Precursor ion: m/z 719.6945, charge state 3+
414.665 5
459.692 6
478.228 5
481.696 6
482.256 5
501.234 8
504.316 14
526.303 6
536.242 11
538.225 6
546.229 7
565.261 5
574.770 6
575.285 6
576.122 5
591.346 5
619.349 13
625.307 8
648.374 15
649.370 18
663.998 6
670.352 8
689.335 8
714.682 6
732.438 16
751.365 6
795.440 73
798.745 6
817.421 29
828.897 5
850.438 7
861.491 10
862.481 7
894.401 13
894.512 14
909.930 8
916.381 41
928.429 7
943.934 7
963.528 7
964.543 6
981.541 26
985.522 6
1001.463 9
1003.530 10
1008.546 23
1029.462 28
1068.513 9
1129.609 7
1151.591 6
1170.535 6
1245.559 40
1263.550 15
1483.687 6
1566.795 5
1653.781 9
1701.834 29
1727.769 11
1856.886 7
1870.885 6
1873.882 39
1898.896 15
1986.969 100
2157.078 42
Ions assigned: y4 at 504.316 | y5 +S at 591.346 | y6 +G at 648.374 | y7 +F at 795.440 | y8 +V at 894.512 | y9 +S at 981.541 | y15 at 1701.834 | y17 +GD at 1873.882 | y18 +I at 1986.969 | b9 at 916.381 | b10 +I at 1029.462 | b12 +FS at 1263.550 | b16 at 1653.781 | y9-H2O at 963.528 | y17-H2O²⁺ at 928.429 | b6-H2O at 575.285 | b12-H2O at 1245.559 | a10 at 1001.463 | precursor at 2157.078
Peptide candidates: {"AVIGDHGDEIFSVFGSPFLK + a sodium ion in place of a proton (+21.982 Da) (site open)": 0.90}
Protein: Carboxylesterase 1D (Ces1d, Q8VCT4)
Protein's organism: Mus musculus

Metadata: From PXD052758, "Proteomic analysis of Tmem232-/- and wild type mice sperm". The sample was prepared from Mus musculus. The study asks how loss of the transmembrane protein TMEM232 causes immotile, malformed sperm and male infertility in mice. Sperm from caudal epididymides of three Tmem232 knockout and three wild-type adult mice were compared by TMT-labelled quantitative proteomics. Conditions of this sample: material: sperm from caudal epididymis; time: 8 weeks old; multiplexed genotypes: Tmem232 knockout and wild type. The protease here was trypsin. Instrument | timsTOF Pro. Multiply charged fragments may be listed at their singly charged m/z, since the data were charge-deconvoluted.